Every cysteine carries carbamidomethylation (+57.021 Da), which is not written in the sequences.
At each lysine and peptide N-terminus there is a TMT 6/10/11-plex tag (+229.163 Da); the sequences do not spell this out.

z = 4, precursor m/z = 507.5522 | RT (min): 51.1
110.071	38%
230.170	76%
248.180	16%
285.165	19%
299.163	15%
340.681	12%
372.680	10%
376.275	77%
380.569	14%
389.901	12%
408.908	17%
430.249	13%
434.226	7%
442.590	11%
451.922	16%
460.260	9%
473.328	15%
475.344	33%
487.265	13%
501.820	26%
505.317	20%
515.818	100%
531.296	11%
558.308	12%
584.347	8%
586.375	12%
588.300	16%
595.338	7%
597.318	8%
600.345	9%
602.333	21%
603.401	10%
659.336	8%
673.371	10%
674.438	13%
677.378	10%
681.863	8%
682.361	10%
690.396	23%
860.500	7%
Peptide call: AETAAKHGEAQVK (confidence 99%)
Modified residues: only the fixed ones
Theoretical neutral mass: 2026.1780 Da
Mass error: +0.8 ppm
Share of listed intensity explained: 63%
Protein: Phosphoglycerate mutase (PGAM1, A0A8D0Z3F2)
Organism: Sus scrofa
Fragment annotation: imm. H at 110.071, intact tag at 230.170, y1 at 376.275, b7+++ at 389.901, b8+++ at 408.908, b2 at 430.249, b9+++ at 451.922, y2 at 475.344, b6++ at 515.818, b3 at 531.296, b7++ at 584.347, y3-NH3 at 586.375, b4 at 602.333, y3 at 603.401, b5 at 673.371, y4 at 674.438, b9++ at 677.378, y6 at 860.500

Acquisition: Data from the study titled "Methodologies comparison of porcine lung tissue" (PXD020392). The sample was sourced from Sus scrofa domesticus. The study compares lung proteomes of control pigs and pigs that breathed hydrogen sulfide, using this as a test case for MS2, SPS-MS3 and real-time-search MS3 acquisition of TMT-labelled peptides. All conditions are pooled in one TMT 11-plex, so each run holds a mix of control and H2S samples and differs only in acquisition method. Experimental condition: material: lung tissue; tmt mix: control and hydrogen sulfide inhalation lung samples; fraction: fraction 4. The peptides come from proteins digested with trypsin. Spectra were recorded on Orbitrap Fusion Lumos using HCD fragmentation.